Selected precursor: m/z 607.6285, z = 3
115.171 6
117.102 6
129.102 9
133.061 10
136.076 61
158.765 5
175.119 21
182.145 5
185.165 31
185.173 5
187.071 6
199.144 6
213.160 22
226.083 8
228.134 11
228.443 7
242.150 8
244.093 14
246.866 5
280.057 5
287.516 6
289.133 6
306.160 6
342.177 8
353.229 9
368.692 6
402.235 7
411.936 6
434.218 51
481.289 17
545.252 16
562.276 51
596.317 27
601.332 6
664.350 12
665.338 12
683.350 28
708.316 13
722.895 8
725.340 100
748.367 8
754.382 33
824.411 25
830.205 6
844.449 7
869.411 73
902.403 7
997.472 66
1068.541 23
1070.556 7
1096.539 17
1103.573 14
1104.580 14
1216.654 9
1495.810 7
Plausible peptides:
1. (+26.02)-RGLQDSADQVYQGAMR: fair
Peak labels:
136.076	immonium Y
175.119	y1
187.071	int AD
228.134	int QV
242.150	int LQ
244.093	int QD
289.133	y2-NH3
306.160	y2
342.177	b6^2
353.229	b3
368.692	b7-H2O^2
434.218	y4
481.289	b4
545.252	y5-NH3
562.276	y5
596.317	b5
665.338	b6-H2O
683.350	b6
708.316	y6-NH3
725.340	y6
754.382	b7
824.411	y7
869.411	b8
997.472	b9
1068.541	a10
1096.539	b10

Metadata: Enzyme used for proteolysis: trypsin. The measurements were made on Q Exactive.